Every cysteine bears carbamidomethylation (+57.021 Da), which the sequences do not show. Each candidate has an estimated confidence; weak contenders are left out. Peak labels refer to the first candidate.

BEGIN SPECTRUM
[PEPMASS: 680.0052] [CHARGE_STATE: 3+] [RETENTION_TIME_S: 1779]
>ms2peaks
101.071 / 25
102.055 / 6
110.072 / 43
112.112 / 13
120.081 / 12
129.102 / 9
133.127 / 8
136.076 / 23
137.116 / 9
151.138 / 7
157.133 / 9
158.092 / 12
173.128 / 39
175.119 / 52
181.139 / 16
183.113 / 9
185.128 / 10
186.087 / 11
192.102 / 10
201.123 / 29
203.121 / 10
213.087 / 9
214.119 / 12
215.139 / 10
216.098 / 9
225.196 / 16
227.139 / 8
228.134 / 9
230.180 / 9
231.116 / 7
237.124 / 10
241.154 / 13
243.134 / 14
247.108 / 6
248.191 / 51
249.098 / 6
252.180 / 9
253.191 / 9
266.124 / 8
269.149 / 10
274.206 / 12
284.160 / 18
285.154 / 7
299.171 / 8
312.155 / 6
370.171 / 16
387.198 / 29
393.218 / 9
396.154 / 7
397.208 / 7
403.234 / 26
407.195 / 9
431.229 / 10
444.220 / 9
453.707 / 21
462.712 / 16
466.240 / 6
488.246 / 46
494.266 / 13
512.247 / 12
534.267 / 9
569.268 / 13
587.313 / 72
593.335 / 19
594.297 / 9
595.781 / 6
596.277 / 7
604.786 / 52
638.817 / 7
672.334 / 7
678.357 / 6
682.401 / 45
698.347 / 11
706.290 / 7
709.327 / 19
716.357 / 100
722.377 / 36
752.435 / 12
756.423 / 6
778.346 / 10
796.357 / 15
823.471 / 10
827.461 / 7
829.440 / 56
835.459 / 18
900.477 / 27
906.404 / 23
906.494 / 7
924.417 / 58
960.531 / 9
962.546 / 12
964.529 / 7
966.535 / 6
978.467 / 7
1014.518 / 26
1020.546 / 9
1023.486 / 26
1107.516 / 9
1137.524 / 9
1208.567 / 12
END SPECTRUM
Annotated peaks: 175.119 (y1 +R); 387.198 (y3 +PD); 488.246 (y4 +T); 587.313 (y5 +V); 716.357 (y6 +E); 829.440 (y7 +L); 900.477 (y8 +A); 1014.518 (y9 +N); 201.123 (b2 +TV); 466.240 (b4 +QH); 594.297 (b5 +Q); 709.327 (b6 +D); 796.357 (b7 +S); 924.417 (b8 +Q); 462.712 (b8(2+)); 1023.486 (b9 +V); 512.247 (b9(2+)); 1137.524 (b10 +N); 569.268 (b10(2+)); 1208.567 (b11 +A); 604.786 (b11(2+)); 158.092 (y1-17); 370.171 (y3-17); 285.154 (y5-18(2+)); 698.347 (y6-18); 183.113 (b2-18); 312.155 (b3-17); 778.346 (b7-18); 906.404 (b8-18); 453.707 (b8-18(2+)); 595.781 (b11-18(2+)); 596.277 (b11-17(2+)); 173.128 (a2); 157.133 (AL-28 internal); 185.128 (AL internal); 186.087 (NA internal); 213.087 (PD internal); 214.119 (VN internal); 215.139 (LE-28 internal); 216.098 (SQ internal); 228.134 (VQ internal); 243.134 (LE internal); 266.124 (QH internal); 299.171 (NAL internal); 101.071 (immonium Q); 102.055 (immonium E); 110.072 (immonium H)
Top candidate: TVQHQDSQVNALEVTPDR as its M+1 isotope
Confidence in the match: 90%
PTMs: none | Molecular formula: C84H137N27O32 | Share of listed intensity explained: 62% | Cleavages seen: 14 of 17 | Protein match: Target of rapamycin complex subunit LST8 (MLST8, Q9BVC4) | Position in protein: 37-54 | Organism: Homo sapiens | Neutral mass: 2036.994 Da (M+1 peak)

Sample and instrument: The sample analysed here came from Homo sapiens. Sample details: strain: SH-SY5Y; material: cells; genotype: tetracycline-inducible TrkA expression, induced; treatment: NGF, unstimulated control (SILAC mix); method: Q Exactive, triple SILAC labelling; extract: whole proteome, fractionated; silac time points: 0, 24, 48 h; fraction: F8. Digestion: trypsin. Tandem mass spectra were obtained by HCD.